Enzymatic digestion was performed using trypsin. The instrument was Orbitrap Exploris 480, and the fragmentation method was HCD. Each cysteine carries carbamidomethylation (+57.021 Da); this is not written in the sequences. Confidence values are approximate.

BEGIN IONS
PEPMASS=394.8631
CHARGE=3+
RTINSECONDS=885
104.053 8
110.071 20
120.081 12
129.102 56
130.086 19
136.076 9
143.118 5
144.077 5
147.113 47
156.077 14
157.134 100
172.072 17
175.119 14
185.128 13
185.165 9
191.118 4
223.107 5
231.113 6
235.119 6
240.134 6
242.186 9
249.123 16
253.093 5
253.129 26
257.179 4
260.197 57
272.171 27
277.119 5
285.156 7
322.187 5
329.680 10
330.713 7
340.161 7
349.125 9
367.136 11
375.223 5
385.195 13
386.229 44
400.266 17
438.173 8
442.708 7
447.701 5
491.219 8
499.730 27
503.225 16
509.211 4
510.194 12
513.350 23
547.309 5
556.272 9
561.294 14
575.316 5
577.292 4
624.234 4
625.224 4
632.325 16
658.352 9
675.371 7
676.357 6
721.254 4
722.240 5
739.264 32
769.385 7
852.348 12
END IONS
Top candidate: AINDHAADDIK, 99%
Elemental formula: C49H79N15O19
Calculated monoisotopic mass: 1181.5677 Da
Precursor error: -0.2 ppm
Intensity explained: 49%
Source protein: Malate dehydrogenase (mdh, A0A2A2UCH8)
Position in protein: 116-126
Taxon: Streptomyces albidoflavus
Observed mass: 1181.567 Da
Order taken from the database: A7-D8
Marked peaks:
157.13,a(2)
260.20,y(2)
129.10,y(1)-H2O
147.11,y(1)
499.73,y(9)(2+)
110.07,H immonium
130.09,y(1)-NH3
632.33,y(6)
561.29,y(5)
185.13,b(2)
385.20,y(7)(2+)
367.14,int. NDH
242.19,y(2)-H2O
556.27,y(10)(2+)
438.17,int. NDHA
491.22,y(9)-NH3(2+)
442.71,y(8)(2+)
769.39,y(7)
375.22,y(3)